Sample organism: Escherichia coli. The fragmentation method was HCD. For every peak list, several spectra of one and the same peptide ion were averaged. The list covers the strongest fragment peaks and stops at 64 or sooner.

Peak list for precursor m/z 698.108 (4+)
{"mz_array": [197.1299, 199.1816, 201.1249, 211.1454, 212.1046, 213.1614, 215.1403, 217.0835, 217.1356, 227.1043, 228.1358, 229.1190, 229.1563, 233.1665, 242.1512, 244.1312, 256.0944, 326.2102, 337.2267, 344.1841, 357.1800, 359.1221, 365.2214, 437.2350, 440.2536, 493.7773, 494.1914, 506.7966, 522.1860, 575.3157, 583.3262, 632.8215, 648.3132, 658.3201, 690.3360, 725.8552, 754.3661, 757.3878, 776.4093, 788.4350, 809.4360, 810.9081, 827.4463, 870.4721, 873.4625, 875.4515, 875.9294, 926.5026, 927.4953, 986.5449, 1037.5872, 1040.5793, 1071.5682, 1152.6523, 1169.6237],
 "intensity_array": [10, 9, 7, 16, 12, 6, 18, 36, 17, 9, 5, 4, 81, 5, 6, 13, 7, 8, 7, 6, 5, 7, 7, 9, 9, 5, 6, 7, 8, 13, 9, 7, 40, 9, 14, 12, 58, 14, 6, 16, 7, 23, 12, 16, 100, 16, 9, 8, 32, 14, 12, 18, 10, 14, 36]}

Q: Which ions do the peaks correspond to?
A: int(LD-CO) at 201.1249, int(LP) at 211.1454, int(VL) at 213.1614, int(SE) at 217.0835, int(LD) at 229.1190, int(LGA) at 242.1512, b3-H2O at 256.0944, int(LGAD) at 357.1800, int(GADD) at 359.1221, y7 2+ at 437.2350, y8 2+ at 493.7773, y10 2+ at 632.8215, y5 at 648.3132, b6 at 658.3201, y11 2+ at 690.3360, y12 2+ at 725.8552, y13 2+ at 754.3661, b7 at 757.3878, y6 at 776.4093, y14 2+ at 810.9081, b8 at 870.4721, y7 at 873.4625, b9 at 927.4953, y8 at 986.5449, b10 at 1040.5793, b20 2+ at 1071.5682, b11 at 1169.6237

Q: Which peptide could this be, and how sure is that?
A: GSELDRVLGLELGADDYLPKPFNDR, probability 0.99

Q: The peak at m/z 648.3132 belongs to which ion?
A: The m/z 648.3132 peak is y5, meaning the last 5 residues (PFNDR), charge 1+.